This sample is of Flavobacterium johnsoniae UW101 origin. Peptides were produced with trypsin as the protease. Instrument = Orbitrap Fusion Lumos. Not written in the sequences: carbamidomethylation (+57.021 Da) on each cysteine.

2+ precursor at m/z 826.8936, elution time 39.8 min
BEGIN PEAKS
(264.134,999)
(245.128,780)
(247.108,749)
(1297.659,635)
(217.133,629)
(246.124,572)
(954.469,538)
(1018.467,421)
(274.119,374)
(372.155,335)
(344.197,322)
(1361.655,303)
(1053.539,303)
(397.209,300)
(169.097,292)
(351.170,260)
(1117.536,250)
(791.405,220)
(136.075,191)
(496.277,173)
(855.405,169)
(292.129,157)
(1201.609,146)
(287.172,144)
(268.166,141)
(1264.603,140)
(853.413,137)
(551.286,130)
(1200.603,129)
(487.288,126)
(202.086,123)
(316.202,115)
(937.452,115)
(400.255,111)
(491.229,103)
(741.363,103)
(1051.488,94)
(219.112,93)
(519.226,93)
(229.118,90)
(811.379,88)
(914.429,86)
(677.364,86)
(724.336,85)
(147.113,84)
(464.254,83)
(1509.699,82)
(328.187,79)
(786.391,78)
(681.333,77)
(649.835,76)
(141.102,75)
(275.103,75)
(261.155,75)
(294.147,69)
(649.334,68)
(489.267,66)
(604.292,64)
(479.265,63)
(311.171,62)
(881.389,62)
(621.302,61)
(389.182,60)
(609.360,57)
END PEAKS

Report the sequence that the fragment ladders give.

Precursor neutral mass is 1651.773 Da (m/z 826.8936, charge state 2+).

The y series goes from the C-terminus, and its starting value is water plus a proton (19.018):
y1 147.113: +128.095 = K
y2 294.147: +147.034 = M(+15.99)
y3 351.170: +57.023 = G
y4 464.254: +113.084 = L/I
y5 551.286: +87.032 = S
y6 741.363: +190.077 = W(+3.99)
y7 855.405: +114.042 = N
y8 1018.467: +163.062 = Y
y9 1117.536: +99.069 = V
y10 1264.603: +147.067 = F
y11 1361.655: +97.052 = P
What remains between the final y ion and the whole peptide (MH+)? 291.12 = a gap that fits Q + Y (order open)

Reading from the N-terminal end, the b series starts at a proton (1.007):
b2 292.129: +291.122 = a gap that fits Q + Y (order open)
b3 389.182: +97.053 = P

The steps fix [291.122 Da]PFVYNW[Trp->Kynurenin]SLGM[Oxidation]K, where a mass stands for residues that they leave open. Any L could be I.

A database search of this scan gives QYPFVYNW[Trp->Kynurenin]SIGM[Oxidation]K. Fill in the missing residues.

- QY: calculated 291.122, observed 291.122
Total: 1651.770 Da calculated, 1651.773 Da from the precursor.

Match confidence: strong
Fragment assignments:
147.11 y1+
294.15 y2+
351.17 y3+
464.25 y4+
551.29 y5+
741.36 y6+
855.41 y7+
1018.47 y8+
1117.54 y9+
1264.60 y10+
1361.66 y11+
681.33 y11++
292.13 b2+
389.18 b3+
287.17 y3-CH4SO+
400.26 y4-CH4SO+
487.29 y5-CH4SO+
677.36 y6-CH4SO+
724.34 y6-NH3+
791.41 y7-CH4SO+
954.47 y8-CH4SO+
1053.54 y9-CH4SO+
1200.60 y10-CH4SO+
1297.66 y11-CH4SO+
649.33 y11-CH4SO++
274.12 b2-H2O+
275.10 b2-NH3+
372.16 b3-NH3+
519.23 b4-NH3+
264.13 a2+
344.20 int. PFV
621.30 int. PFVYN
811.38 int. PFVYNW[Trp->Kynurenin]
136.08 immonium Y
649.84 y11-CH4SO++ iso1
1201.61 y10-CH4SO+ iso1